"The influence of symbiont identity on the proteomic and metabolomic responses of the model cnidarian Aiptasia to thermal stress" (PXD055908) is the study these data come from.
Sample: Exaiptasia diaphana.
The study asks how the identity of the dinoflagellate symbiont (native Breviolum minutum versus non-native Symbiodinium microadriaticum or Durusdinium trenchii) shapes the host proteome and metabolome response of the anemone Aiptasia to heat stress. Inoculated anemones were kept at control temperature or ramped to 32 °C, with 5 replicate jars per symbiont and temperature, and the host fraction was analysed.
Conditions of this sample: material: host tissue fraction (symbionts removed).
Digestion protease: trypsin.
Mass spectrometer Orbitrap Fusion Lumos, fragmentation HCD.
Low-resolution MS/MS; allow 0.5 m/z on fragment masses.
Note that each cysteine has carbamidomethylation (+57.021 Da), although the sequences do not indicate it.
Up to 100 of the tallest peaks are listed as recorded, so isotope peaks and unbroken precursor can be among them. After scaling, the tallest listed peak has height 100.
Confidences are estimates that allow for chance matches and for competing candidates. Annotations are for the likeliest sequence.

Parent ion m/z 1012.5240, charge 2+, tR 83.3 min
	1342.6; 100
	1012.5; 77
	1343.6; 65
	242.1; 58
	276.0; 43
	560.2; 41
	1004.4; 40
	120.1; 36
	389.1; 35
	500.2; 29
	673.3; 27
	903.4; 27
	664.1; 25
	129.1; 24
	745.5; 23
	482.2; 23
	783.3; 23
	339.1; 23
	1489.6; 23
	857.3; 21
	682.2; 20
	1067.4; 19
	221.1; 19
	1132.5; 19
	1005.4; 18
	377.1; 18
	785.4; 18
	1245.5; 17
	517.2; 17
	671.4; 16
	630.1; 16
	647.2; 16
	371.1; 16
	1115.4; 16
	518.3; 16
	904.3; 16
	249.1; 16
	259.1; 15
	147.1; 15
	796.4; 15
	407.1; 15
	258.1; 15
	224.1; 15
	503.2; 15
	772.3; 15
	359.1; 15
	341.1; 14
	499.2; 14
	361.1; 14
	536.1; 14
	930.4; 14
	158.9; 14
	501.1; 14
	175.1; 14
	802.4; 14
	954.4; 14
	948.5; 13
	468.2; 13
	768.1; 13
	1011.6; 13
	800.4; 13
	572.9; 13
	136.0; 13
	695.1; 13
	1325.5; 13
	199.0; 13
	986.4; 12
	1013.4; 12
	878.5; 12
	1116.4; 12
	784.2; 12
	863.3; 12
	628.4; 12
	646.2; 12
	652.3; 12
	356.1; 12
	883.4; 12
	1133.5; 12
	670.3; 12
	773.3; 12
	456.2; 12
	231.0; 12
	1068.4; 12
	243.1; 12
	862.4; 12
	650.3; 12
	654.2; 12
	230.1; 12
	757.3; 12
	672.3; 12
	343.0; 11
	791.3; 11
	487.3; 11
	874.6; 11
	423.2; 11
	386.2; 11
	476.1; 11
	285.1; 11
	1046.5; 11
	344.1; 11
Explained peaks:
147.1	y1 +K
276.0	y2 +E
389.1	y3 +L
503.2	y4 +N
560.2	y5 +G
673.3	y6 +L
802.4	y7 +E
903.4	y8 +T
1004.4	y9 +T
1132.5	y10 +Q
1245.5	y11 +L
1342.6	y12 +P
1489.6	y13 +F
745.5	y13^2
158.9	b2 +GT
407.1	b4 +TF
682.2	b6 +QF
259.1	y2-17
371.1	y3-18
986.4	y9-18
1115.4	y10-17
242.1	b3-18
517.2	b5-18
654.2	a6
120.1	immonium F
904.3	y8 iso1
1005.4	y9 iso1
1116.4	y10-17 iso1
1133.5	y10 iso1
1343.6	y12 iso1
Rank 1: GTTFQFPLQTTELGNLEK, almost certain
Mods: none | Theoretical neutral mass: 2023.0262 Da | Mass error: +3.6 ppm | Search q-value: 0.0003 | Source protein: PLAT domain-containing protein (A0A913YSR0) | Residues: 1190-1207 | Protein's organism: Exaiptasia diaphana | Observed mass: 2023.033 Da